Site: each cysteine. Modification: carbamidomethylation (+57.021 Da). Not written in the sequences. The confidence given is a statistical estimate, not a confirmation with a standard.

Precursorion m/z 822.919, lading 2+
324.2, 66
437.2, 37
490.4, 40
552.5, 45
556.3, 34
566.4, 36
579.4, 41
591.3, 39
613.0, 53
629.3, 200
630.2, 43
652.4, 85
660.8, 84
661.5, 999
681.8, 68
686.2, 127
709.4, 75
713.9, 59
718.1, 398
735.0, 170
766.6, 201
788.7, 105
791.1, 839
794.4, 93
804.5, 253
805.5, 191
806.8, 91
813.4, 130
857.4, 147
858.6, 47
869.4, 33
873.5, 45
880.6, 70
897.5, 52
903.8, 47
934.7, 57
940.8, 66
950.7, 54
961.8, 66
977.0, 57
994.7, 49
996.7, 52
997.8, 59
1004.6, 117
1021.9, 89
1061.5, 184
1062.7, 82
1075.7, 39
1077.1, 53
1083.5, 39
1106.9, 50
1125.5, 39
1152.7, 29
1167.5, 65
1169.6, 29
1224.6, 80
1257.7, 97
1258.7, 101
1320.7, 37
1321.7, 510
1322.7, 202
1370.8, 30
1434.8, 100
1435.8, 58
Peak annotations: 552.5 is y4; 857.4 is y7 +SAM(+15.99); 1004.6 is y8 +F; 1061.5 is y9 +G; 1224.6 is y10 +Y; 613.0 is y10++; 1321.7 is y11 +P; 661.5 is y11++; 1434.8 is y12 +L; 718.1 is y12++; 766.6 is y13++ +P; 324.2 is b3 +LPL; 652.4 is y11-H2O++; 566.4 is b5-H2O; 1075.7 is b10-H2O; 556.3 is a5; 858.6 is y7 isotope; 1062.7 is y9 isotope; 1322.7 is y11 isotope; 1435.8 is y12 isotope
Proposed peptide: LPLPYGFSAM(+15.99)QGWR(+6.02) - 0.99
Molecular formula: C71[13C]6H111N19O19S | Theoretical neutral mass: 1643.8226 Da | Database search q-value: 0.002 | Precursor neutral mass: 1643.823 Da | Residues the ladder does not order: S8-M10, Q11-R14

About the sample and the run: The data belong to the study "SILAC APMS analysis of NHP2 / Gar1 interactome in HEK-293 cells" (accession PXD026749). Species of origin: Homo sapiens. Experimental condition: strain: HEK293 Flp-In T-REx; material: GFP-Trap immunoprecipitate from whole-cell extract; treatment: doxycycline induction of GFP-tagged bait; time: 3 h induction; extract: SDS-PAGE gel slices, in-gel trypsin digest; mixed silac conditions: parental control cells (light), GFP-NHP2 (medium), GFP-GAR1 (heavy). Enzyme: trypsin. MS/MS acquired on LTQ Orbitrap Elite. Fragment masses are of low resolution, good to about 0.5 m/z.